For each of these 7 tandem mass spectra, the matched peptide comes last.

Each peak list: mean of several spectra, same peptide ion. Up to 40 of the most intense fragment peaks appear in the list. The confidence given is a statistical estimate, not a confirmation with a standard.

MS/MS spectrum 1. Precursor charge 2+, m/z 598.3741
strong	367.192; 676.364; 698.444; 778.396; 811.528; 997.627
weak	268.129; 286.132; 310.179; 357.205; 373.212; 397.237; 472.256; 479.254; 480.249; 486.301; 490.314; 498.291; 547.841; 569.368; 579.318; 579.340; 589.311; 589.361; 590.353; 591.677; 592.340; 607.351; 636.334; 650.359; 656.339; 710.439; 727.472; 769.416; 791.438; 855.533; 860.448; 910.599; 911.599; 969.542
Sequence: TPSVLVLLPTR
How sure: 0.99
Modified residues: none; Chemical formula: C55H98N14O15; Theoretical neutral mass: 1194.7336 Da
Fragment annotation:
- y7, 811.528
- y6, 698.444
- y9, 997.627
- b4-H2O, 367.192
- y3, 373.212
- y10^2+, 547.841
- y4, 486.301
- y8, 910.599
- b7, 710.439
- b5, 498.291
- b3, 286.132
- p-H2O^2+, 589.361
- b3-H2O, 268.129
- int(PSVL), 397.237
- b6-H2O, 579.340
- y9-H2O^2+, 490.314

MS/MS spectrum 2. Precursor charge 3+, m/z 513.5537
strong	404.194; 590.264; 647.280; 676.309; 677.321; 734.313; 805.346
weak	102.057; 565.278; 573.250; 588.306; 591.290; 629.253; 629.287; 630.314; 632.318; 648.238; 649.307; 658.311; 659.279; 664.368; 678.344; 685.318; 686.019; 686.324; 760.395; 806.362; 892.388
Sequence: [Acetyl]-SFRDQESGGEDGGR
How sure: 0.90
Modified residues: acetylation on the N-terminus; Chemical formula: C60H91N21O27; Theoretical neutral mass: 1537.6393 Da
Fragment annotation:
- y7, 647.280
- b5, 676.309
- y8, 734.313
- y4, 404.194
- b6, 805.346
- y6, 590.264
- b5 13C, 677.321
- b5-NH3, 659.279
- a1, 102.057
- b7, 892.388
- b5-H2O, 658.311
- b6 13C, 806.362

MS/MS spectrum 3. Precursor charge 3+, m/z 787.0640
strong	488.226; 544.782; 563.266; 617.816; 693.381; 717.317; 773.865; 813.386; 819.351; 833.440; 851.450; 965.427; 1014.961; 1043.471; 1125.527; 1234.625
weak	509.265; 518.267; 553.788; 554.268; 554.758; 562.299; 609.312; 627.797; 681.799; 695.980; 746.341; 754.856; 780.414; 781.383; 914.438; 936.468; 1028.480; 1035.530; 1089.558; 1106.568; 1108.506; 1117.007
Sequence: SLEHLISAPSAQPNTPDLPDEK
How sure: 0.90
Modified residues: none; Chemical formula: C102H163N27O37; Theoretical neutral mass: 2358.1703 Da
Fragment annotation:
- y10^2+, 563.266
- y10, 1125.527
- y7, 813.386
- b8, 851.450
- b12, 1234.625
- b12^2+, 617.816
- y4, 488.226
- b8-H2O, 833.440
- b11-H2O^2+, 544.782
- b6, 693.381
- b11, 1106.568
- p-NH3^3+, 781.383
- b7, 780.414
- b11^2+, 553.788
- b10^2+, 518.267
- y14^2+, 754.856
- y8, 914.438
- b10-H2O^2+, 509.265
- b10, 1035.530
- y9, 1028.480
- b18^2+, 936.468
- y14-NH3^2+, 746.341
- y10-NH3, 1108.506
- y10-NH3^2+, 554.758

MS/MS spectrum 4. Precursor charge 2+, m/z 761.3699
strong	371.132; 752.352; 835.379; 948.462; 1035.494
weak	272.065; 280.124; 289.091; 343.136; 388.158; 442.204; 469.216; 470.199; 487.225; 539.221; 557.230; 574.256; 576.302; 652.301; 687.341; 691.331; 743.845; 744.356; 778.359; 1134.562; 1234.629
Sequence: QC[Carbamidomethyl]VVSLGSDTGGSVR
How sure: 0.99
Modified residues: carbamidomethylation on C2; Chemical formula: C60H104N20O24S; Theoretical neutral mass: 1520.7253 Da; Source protein: Glutamyl-tRNA(Gln) amidotransferase subunit A, chloroplastic/mitochondrial (GATA, B6U151); Location: 208-222
Fragment annotation:
- y9, 835.379
- p-H2O^2+, 752.352
- y11, 1035.494
- y10, 948.462
- b3-NH3, 371.132
- y12, 1134.562
- b4-NH3, 470.199
- b3, 388.158
- b4, 487.225
- y8, 778.359
- b5-NH3, 557.230
- b2, 289.091
- y6, 576.302
- y7, 691.331
- b6, 687.341
- b4-H2O, 469.216
- b5, 574.256
- b2-NH3, 272.065
- b7, 744.356

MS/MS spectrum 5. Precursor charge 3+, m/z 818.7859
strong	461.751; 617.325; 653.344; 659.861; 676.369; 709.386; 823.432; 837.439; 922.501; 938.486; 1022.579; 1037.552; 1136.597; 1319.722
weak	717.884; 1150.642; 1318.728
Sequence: SHVPLAAFVVDPALVTPFFELGK
How sure: 0.90
Modified residues: none; Chemical formula: C119H180N26O30; Theoretical neutral mass: 2453.3359 Da
Fragment annotation:
- y12^2+, 659.861
- y7, 837.439
- y8, 938.486
- b8, 823.432
- y9, 1037.552
- b7, 676.369
- b14^2+, 709.386
- b9, 922.501
- b11, 1136.597
- b12^2+, 617.325
- b9^2+, 461.751
- y12 13C, 1319.722
- y10, 1150.642
- y12, 1318.728

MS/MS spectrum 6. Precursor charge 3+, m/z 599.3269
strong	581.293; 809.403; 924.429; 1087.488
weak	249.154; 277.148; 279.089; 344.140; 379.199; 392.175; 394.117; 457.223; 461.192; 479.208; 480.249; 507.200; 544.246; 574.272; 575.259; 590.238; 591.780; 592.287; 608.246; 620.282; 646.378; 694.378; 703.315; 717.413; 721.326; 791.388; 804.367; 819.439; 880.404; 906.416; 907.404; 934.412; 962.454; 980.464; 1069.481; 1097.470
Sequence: SALANHLGESVAGSITIR
How sure: 0.90
Modified residues: none; Chemical formula: C76H130N24O26; Theoretical neutral mass: 1794.9588 Da
Fragment annotation:
- y7, 717.413
- y6, 646.378
- b10, 980.464
- b10-H2O, 962.454
- y16^2+, 819.439

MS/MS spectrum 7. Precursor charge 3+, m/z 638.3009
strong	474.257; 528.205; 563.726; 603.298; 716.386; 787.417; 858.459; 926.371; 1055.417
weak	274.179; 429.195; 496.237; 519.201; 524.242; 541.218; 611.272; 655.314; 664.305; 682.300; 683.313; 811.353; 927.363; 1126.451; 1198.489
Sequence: SDAHLSAEDEAALEAEVR
How sure: 0.99
Modified residues: none; Chemical formula: C78H125N23O33; Theoretical neutral mass: 1911.8810 Da
Fragment annotation:
- y5, 603.298
- y6, 716.386
- y7, 787.417
- y4, 474.257
- b11^2+, 563.726
- b10, 1055.417
- b9, 926.371
- y8, 858.459
- b10^2+, 528.205
- b11, 1126.451
- b8, 811.353
- b7, 682.300
- b6, 611.272
- b7-H2O, 664.305
- b10-H2O^2+, 519.201
- b9 13C, 927.363
- b5, 524.242
- y2, 274.179
- b7 13C, 683.313
- int(EAEV), 429.195
- a5, 496.237

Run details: The sample is from Zea mays. Fragmentation | CID.